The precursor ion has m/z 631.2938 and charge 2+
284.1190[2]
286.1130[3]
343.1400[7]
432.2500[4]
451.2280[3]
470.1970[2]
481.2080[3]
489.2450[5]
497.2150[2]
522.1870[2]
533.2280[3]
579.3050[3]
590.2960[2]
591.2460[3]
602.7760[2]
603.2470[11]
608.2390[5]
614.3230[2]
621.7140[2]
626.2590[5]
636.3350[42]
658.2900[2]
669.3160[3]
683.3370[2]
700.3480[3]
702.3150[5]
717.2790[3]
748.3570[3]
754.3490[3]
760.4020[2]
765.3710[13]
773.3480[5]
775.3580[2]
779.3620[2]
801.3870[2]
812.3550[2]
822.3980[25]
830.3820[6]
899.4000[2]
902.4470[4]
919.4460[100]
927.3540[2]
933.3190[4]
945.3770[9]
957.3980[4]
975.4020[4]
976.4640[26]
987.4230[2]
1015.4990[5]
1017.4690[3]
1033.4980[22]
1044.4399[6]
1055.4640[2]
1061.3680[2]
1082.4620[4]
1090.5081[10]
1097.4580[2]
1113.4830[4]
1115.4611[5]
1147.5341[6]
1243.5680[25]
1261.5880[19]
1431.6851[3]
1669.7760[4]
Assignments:
286.1130,b5
343.1400,b6
432.2500,y4
451.2280,y9-H2O²⁺
497.2150,b8
579.3050,y5
602.7760,y14²⁺
608.2390,b9-H2O
626.2590,b9
636.3350,y6
748.3570,y7-NH3
765.3710,y7
822.3980,y8
919.4460,y9
927.3540,b12-H2O
945.3770,b12
976.4640,y10
1015.4990,y11-H2O
1033.4980,y11
1044.4399,b13
1090.5081,y12
1097.4580,b14-H2O
1115.4611,b14
1147.5341,y13
Putative IDs: {"GGGGGGPGEGFDVAK": 0.99}
Modifications: none
Theoretical neutral mass: 1260.5735 Da
Share of listed intensity explained: 65%
Backbone bonds with an ion: 14 of 14
Protein match: Developmentally-regulated GTP-binding protein 1 (DRG1, Q9Y295)
Organism: Homo sapiens
Observed mass: 1260.573 Da
Residues whose order the peaks leave open: none

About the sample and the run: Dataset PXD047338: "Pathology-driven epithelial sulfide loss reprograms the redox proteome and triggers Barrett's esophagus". The material is from Homo sapiens. Biopsies lysed in HEN buffer with NBF-Cl; persulfidated proteins enriched (dimedone-based switch) or total proteome after methanol/chloroform precipitation; trypsin digestion, HLB desalting; nanoLC C18 gradient, timsTOF Pro 2 PASEF DDA; PEAKS Online. Recorded for this sample: material: esophageal biopsy. The digesting enzyme was trypsin. MS instrument: timsTOF Pro 2.